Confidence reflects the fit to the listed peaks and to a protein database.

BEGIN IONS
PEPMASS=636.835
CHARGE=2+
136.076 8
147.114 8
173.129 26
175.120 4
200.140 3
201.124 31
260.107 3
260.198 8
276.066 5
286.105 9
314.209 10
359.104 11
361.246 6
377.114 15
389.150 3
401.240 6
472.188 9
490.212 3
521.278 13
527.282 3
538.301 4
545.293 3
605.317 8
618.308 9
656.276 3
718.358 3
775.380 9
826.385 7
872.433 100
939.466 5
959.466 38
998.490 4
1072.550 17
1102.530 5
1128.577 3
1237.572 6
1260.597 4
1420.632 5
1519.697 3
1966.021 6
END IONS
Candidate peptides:
#1 SILSPGGSC[+57.0215]GPIK, probability 99%
Monoisotopic mass: 1271.6544 Da | Explained intensity: 60% | Backbone bonds with an ion: 7 of 12 | Taxon: Homo sapiens | Neutral mass: 1271.655 Da | Residues whose order the peaks leave open: S1-I2, G7-P11
Annotated peaks: 147.114 = y1; 260.198 = y2; 718.358 = y7; 775.380 = y8; 872.433 = y9; 959.466 = y10; 1072.550 = y11; 201.124 = b2; 314.209 = b3; 401.240 = b4; 173.129 = a2

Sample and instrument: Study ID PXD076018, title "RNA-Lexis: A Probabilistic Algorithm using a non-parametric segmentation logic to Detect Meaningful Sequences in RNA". Species sampled: Homo sapiens. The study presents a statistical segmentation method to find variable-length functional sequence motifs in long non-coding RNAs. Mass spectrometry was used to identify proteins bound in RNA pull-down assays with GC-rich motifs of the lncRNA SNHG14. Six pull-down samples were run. Digested with trypsin. Note that the instrument was Orbitrap Exploris 480. Fragment m/z values are singly charged equivalents where a charge could be assigned, and as recorded otherwise.